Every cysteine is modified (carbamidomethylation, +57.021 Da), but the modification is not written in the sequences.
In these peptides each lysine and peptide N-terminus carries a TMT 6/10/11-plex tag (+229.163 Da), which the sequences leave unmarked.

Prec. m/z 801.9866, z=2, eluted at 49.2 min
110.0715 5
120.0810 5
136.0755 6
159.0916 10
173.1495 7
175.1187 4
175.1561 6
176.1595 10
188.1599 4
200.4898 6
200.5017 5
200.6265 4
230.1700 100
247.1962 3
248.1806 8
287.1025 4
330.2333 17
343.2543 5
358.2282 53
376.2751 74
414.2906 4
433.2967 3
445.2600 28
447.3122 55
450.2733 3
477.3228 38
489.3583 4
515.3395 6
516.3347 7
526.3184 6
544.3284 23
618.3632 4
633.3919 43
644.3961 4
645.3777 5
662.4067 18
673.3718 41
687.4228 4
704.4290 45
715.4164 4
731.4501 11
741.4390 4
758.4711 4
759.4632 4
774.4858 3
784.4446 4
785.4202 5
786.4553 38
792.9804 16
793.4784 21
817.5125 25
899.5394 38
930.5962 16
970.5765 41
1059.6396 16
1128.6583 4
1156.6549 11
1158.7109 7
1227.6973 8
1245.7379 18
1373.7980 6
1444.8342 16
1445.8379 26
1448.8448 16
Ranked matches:
  QSVELLAWAK - 0.99
Calculated monoisotopic mass: 1601.9547 Da
Error: +2.5 ppm
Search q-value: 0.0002
Protein's organism: Oceanidesulfovibrio marinus
Observed mass: 1601.959 Da
Matched peaks:
* 376.2751 = y1
* 447.3122 = y2
* 633.3919 = y3
* 704.4290 = y4
* 817.5125 = y5
* 930.5962 = y6
* 1059.6396 = y7
* 1158.7109 = y8
* 1245.7379 = y9
* 358.2282 = b1
* 445.2600 = b2
* 544.3284 = b3
* 673.3718 = b4
* 786.4553 = b5
* 899.5394 = b6
* 970.5765 = b7
* 1156.6549 = b8
* 1227.6973 = b9
* 526.3184 = b3-H2O
* 330.2333 = a1
* 516.3347 = a3
* 645.3777 = a4
* 1128.6583 = a8
* 792.9804 = p-H2O(2+)
* 793.4784 = p-NH3(2+)
* 159.0916 = W immonium
* 230.1700 = intact tag

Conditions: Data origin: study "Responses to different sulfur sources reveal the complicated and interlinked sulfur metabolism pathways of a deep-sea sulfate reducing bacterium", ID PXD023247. The sample under study is from Oceanidesulfovibrio marinus. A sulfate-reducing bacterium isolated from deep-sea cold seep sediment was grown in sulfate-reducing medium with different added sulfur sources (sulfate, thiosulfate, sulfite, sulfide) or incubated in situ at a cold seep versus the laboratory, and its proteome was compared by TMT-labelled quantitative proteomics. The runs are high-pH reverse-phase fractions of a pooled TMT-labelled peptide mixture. Sample conditions: run type: fraction series; strain: CS1; material: cells. The protease used was trypsin. Instrument = Q Exactive Plus; fragmentation = HCD.